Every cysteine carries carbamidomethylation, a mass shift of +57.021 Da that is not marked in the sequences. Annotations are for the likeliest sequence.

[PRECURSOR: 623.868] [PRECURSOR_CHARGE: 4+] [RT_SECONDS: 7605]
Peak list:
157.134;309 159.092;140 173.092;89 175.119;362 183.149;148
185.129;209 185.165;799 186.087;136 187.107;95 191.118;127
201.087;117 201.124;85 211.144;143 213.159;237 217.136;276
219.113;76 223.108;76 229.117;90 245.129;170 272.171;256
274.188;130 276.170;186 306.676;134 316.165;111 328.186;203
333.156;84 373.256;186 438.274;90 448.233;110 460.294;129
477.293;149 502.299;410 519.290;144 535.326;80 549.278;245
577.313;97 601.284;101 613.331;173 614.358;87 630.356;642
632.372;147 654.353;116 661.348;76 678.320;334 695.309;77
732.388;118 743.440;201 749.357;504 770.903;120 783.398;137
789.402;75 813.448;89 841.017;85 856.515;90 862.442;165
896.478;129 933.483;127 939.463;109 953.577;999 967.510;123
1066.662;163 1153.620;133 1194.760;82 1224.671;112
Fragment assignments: 953.577 -> y(8) | 185.165 -> a(2) | 630.356 -> y(5) | 502.299 -> y(4) | 175.119 -> y(1) | 157.134 -> int LA-28 | 213.159 -> b(2) | 185.129 -> int LA | 328.186 -> b(3) | 743.440 -> y(6) | 276.170 -> int FK | 373.256 -> y(3) | 613.331 -> y(5)-17 | 1066.662 -> y(9) | 477.293 -> y(8)^2 | 183.149 -> int IP-28 | 211.144 -> int IP | 306.676 -> y(5)-18^2 | 274.188 -> y(2) | 460.294 -> int LAFK | 191.118 -> int AF-28 | 967.510 -> b(9) | 229.117 -> int ID | 201.124 -> int ID-28 | 1194.760 -> y(10) | 219.113 -> int AF
Best match: VIDVKEEPGLAFKIPLIQEVVR
Reliability: near certain, 99%
Competing matches: nothing close
Protein match: Protein HflC (hflC, Q5LTT2)
Location: 39-60
Organism: Ruegeria pomeroyi
Stretches of unproven order: V1-I2, V4-G9, L10-F12, P15-L16

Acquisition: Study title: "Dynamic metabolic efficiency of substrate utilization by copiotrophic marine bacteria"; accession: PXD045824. Species listed for the study: Alteromonas macleodii and Ruegeria pomeroyi DSS-3. Digestion: trypsin. The experiment used Orbitrap Fusion as its mass spectrometer.